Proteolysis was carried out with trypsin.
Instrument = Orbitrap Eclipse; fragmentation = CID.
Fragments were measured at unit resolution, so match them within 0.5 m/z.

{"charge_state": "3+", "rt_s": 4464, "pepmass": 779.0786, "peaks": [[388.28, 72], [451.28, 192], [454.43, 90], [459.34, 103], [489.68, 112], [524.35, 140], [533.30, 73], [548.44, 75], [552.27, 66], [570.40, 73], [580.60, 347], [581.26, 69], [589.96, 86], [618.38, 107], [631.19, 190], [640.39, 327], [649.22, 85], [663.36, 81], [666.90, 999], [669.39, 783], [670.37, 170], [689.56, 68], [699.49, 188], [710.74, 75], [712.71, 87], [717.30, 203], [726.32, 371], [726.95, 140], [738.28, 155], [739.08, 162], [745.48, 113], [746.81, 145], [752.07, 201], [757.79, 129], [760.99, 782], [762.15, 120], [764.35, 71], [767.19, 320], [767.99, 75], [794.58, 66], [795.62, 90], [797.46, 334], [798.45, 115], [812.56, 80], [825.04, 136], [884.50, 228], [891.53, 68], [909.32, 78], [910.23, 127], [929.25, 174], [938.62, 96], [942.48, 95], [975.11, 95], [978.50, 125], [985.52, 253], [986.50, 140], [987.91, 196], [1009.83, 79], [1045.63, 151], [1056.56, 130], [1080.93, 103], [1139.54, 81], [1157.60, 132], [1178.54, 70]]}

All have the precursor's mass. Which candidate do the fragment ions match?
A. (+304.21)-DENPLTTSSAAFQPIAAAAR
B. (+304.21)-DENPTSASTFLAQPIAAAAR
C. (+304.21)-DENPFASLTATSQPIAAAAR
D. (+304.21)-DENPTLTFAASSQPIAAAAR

C, that is, (+304.21)-DENPFASLTATSQPIAAAAR.

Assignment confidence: 0.99
Peak annotations:
y4: 388.28
y5: 459.34
b7++: 533.30
y12-H2O++: 570.40
b9++: 640.39
b3: 663.36
b10-H2O++: 666.90
y7: 669.39
y7 iso1: 670.37
b11++: 726.32
b12-H2O++: 760.99
y8: 797.46
y8 iso1: 798.45
b13-H2O++: 825.04
y9: 884.50
b6: 978.50
y10: 985.52
y10 iso1: 986.50
b18++: 1045.63
y11: 1056.56
b19++: 1080.93
y12: 1157.60
b8: 1178.54